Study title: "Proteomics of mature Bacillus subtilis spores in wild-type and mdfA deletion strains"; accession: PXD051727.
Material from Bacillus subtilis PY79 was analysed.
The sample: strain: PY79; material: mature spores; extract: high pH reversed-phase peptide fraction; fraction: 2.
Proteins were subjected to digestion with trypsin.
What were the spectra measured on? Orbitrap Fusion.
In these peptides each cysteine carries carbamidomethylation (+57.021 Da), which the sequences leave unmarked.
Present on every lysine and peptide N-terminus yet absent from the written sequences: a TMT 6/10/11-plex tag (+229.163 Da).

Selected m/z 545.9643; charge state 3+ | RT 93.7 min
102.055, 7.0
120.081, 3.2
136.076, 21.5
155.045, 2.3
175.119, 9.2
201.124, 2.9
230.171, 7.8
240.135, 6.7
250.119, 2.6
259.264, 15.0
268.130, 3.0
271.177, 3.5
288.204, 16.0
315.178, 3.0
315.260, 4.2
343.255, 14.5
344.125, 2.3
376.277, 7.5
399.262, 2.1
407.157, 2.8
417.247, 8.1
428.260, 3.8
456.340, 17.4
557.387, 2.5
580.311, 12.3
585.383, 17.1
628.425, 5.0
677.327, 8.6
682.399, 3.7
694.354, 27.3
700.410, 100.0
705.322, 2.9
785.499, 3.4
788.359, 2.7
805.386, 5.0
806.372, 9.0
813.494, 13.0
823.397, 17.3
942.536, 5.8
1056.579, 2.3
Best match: LLEDLENYELR, secure, 99%
Error: -0.5 ppm
Bonds covered: 10 of 10
Protein's organism: Bacillus subtilis
Observed mass: 1634.871 Da
Residues whose order the peaks leave open: none
Ions assigned: 700.410 -> b4; 694.354 -> y5; 136.076 -> imm Y; 456.340 -> b2; 823.397 -> y6; 585.383 -> b3; 288.204 -> y2; 343.255 -> b1; 813.494 -> b5; 580.311 -> y4; 175.119 -> y1; 806.372 -> y6-NH3; 677.327 -> y5-NH3; 417.247 -> y3; 230.171 -> cleaved tag; 102.055 -> imm E; 942.536 -> b6; 805.386 -> y6-H2O; 315.260 -> a1; 682.399 -> b4-H2O; 271.177 -> y2-NH3; 785.499 -> a5; 407.157 -> internal ENY; 557.387 -> a3; 1056.579 -> b7